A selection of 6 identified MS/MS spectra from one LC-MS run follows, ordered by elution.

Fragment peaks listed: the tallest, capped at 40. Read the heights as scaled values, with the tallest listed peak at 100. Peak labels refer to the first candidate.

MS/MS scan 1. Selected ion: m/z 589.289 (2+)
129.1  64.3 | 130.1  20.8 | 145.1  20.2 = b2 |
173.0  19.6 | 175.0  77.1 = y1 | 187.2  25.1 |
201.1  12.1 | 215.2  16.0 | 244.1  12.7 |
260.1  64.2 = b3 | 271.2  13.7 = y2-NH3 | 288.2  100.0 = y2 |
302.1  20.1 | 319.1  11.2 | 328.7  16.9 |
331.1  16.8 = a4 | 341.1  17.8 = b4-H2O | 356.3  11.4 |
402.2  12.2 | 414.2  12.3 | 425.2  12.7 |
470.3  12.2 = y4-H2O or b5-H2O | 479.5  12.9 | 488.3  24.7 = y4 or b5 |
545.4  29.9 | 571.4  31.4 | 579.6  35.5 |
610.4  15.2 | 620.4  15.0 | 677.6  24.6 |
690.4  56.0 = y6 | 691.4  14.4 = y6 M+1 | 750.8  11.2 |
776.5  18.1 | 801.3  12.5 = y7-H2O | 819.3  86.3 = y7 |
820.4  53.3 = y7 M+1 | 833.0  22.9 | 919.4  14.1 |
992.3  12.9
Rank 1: SGDVEDSTVLR
How sure: 0.99
Modifications: none
Theoretical neutral mass: 1176.5622 Da
Intensity explained: 53%
Bonds covered: 6 of 10
Observed mass: 1176.563 Da

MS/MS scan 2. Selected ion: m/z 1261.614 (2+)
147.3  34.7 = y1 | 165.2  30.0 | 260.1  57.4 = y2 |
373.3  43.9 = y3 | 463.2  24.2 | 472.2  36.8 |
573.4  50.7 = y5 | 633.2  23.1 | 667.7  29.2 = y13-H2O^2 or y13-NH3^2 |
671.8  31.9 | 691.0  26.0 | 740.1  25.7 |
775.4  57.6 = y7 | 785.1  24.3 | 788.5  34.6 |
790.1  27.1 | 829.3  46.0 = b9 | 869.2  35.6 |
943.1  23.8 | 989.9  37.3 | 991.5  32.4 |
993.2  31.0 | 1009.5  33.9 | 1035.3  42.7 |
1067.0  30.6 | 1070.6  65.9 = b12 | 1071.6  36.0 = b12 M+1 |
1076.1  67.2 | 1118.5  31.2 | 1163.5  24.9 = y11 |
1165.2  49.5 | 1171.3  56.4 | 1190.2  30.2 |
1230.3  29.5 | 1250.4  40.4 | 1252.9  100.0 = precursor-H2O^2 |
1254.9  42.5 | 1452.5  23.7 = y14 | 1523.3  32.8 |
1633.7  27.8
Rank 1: RATAASAAEAGITSTTGDDSDEALLK
How sure: 0.90
Modifications: none
Theoretical neutral mass: 2521.2144 Da
Intensity explained: 37%
Bonds covered: 8 of 25
Observed mass: 2521.213 Da

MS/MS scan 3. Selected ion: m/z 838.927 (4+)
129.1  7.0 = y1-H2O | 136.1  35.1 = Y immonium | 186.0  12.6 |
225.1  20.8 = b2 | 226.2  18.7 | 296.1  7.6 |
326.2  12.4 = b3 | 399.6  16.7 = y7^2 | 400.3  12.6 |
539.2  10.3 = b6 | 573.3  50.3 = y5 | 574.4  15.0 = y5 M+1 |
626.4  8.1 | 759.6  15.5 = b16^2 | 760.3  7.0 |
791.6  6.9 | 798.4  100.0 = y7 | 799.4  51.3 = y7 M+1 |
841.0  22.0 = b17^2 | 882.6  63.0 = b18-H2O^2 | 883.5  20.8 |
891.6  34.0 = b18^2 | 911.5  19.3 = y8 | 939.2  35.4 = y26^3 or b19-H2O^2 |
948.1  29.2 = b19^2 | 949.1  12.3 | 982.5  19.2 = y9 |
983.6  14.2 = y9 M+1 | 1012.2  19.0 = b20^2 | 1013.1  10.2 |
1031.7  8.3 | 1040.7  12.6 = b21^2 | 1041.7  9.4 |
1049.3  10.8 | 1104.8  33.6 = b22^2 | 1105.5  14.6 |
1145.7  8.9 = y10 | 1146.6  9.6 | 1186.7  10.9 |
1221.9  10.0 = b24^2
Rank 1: SHTGGVSLDAVDLHGAYTIQGQYAIPQPDLTK
How sure: 0.90
Modifications: none
Theoretical neutral mass: 3351.6735 Da
Intensity explained: 78%
Bonds covered: 14 of 31
Observed mass: 3351.679 Da

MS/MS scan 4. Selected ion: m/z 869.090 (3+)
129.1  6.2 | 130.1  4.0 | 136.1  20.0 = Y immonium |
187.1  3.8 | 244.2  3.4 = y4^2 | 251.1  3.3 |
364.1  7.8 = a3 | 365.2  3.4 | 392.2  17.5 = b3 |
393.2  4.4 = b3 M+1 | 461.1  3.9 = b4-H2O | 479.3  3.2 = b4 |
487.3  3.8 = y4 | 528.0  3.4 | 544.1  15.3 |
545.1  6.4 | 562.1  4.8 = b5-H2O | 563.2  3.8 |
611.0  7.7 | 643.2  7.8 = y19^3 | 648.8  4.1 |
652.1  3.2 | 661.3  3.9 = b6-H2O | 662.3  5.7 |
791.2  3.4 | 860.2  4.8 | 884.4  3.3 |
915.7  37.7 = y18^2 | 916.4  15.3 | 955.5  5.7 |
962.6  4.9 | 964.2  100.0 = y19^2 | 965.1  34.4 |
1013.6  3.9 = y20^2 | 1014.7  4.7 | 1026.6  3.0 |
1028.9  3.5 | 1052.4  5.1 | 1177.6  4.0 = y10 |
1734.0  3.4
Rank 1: (ac)-ADYSTVPPPSSGAGVNDAFKDALQR
How sure: 0.90
Modifications: acetylation on the N-terminus
Theoretical neutral mass: 2604.2456 Da
Intensity explained: 58%
Bonds covered: 7 of 24
Observed mass: 2604.248 Da

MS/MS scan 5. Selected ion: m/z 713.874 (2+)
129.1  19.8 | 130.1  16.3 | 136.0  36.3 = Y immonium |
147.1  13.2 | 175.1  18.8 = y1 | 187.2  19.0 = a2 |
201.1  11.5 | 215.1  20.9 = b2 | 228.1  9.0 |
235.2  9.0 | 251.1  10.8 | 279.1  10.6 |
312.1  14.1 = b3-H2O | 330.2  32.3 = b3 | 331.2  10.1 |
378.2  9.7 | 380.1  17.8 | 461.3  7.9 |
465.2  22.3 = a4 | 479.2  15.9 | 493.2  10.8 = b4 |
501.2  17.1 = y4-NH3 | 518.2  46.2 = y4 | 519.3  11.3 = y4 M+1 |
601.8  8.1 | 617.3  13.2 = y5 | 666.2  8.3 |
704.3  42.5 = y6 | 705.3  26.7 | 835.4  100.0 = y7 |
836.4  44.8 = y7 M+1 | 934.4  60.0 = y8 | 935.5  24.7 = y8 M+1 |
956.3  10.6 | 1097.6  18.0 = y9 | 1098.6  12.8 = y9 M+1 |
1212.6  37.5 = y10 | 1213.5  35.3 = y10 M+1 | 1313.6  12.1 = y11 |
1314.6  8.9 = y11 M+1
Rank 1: ITDYVMSVPFVR
How sure: 0.99
Modifications: none
Theoretical neutral mass: 1425.7326 Da
Intensity explained: 75%
Bonds covered: 9 of 11
Observed mass: 1425.733 Da

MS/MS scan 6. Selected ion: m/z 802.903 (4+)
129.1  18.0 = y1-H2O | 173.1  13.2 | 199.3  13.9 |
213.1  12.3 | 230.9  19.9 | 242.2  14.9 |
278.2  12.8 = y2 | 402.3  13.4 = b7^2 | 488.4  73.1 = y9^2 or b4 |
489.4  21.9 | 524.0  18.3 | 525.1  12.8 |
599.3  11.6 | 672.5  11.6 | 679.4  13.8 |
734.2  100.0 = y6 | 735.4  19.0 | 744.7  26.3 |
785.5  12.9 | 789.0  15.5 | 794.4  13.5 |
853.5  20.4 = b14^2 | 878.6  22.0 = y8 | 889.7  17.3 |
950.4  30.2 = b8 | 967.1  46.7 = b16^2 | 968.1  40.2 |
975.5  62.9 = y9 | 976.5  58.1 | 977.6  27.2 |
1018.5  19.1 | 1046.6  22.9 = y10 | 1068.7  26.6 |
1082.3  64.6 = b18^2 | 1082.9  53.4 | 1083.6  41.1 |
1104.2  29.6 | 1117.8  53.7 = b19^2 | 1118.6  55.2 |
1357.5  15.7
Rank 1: MAERAEDFPNLFRQVQTEAPGSPIFVMK
How sure: 0.90
Modifications: none
Theoretical neutral mass: 3207.5845 Da
Intensity explained: 46%
Bonds covered: 9 of 27
Observed mass: 3207.583 Da

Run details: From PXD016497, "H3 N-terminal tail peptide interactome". Organism: Xenopus laevis. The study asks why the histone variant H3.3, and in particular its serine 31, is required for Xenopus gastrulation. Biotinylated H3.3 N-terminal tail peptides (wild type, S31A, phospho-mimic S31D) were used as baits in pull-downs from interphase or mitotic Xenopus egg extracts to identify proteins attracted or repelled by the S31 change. Sample conditions: material: egg extract; extract: biotinylated H3.3 N-terminal tail peptide pull-down, streptavidin beads. Proteolysis was carried out with trypsin. Run on Orbitrap Fusion, fragmented with HCD. MS2 resolution: low (0.5 m/z tolerance).